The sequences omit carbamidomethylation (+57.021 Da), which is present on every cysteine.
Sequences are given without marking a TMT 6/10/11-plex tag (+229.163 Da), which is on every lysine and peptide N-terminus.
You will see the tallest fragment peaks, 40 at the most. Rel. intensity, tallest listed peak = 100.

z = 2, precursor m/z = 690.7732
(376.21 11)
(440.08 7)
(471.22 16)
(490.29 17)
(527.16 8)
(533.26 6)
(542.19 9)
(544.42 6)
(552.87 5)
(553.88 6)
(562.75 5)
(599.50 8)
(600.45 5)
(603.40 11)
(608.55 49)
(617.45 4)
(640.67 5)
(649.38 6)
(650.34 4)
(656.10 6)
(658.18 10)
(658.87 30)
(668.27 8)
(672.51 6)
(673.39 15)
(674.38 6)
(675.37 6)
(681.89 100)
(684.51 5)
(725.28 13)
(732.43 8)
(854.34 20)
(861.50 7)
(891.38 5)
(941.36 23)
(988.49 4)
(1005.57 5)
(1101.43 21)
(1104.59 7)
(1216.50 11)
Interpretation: SCTM[Oxidation]ESCNF
ID confidence: secure
Alternatives: none
Chemical formula: C51[13C]4H86N13[15N]O21S3
Calculated monoisotopic mass: 1379.5359 Da
Precursor error: -2.9 ppm
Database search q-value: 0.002
Protein match: Carnitine O-palmitoyltransferase 1, liver isoform (Cpt1a, P32198)
Position in protein: 607-615
Observed mass: 1379.532 Da
Residues the ladder does not order: S1-M4, N8-F9
Annotated peaks: 440.08 = y3 | 527.16 = y4 | 656.10 = y5 | 681.89 = precursor-18^2 | 725.28 = b4 | 854.34 = b5 | 941.36 = b6 | 1101.43 = b7

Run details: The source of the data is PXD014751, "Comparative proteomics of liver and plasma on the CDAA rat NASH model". organism=Rattus norvegicus. Liver homogenised, or plasma depleted of six abundant proteins; SDS denaturation, TCEP/iodoacetamide, acetone precipitation, trypsin/LysC digest, TMT labelling, high-pH reversed-phase fractionation into 8 fractions; nanoLC C18 75 cm, Orbitrap Fusion Lumos SPS-MS3. Protease for the digest: trypsin. Acquisition: CID on Orbitrap Fusion Lumos. Low-resolution MS/MS; allow 0.5 m/z on fragment masses.